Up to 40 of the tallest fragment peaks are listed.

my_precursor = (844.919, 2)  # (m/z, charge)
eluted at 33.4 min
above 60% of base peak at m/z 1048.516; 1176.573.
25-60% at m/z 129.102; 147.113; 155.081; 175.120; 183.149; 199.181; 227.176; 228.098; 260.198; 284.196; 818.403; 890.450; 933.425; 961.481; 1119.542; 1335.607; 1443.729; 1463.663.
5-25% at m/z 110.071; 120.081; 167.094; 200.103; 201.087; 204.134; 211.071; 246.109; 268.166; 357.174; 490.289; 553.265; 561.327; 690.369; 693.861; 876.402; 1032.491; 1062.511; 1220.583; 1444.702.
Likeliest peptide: [Carbamidomethyl]-STGPLGASAAEEATELK, 40%
Measured neutral mass: 1687.823 Da
Assignments:
  147.113 y1+
  260.198 y2+
  490.289 y4+
  561.327 y5+
  690.369 y6+
  890.450 y8+
  961.481 y9+
  1048.516 y10+
  1119.542 y11+
  1176.573 y12+
  693.861 y14++
  1443.729 y15+
  246.109 b2+
  129.102 y1-H2O+
  228.098 b2-H2O+
  155.081 int GP
  201.087 int AE
  268.166 int GPL

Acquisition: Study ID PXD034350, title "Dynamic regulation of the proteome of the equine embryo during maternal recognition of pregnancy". The biological material was derived from Equus caballus. Recorded for this sample: material: embryo (conceptus). Enzyme used for proteolysis: trypsin. Acquisition details: instrument Q Exactive HF, fragmentation HCD.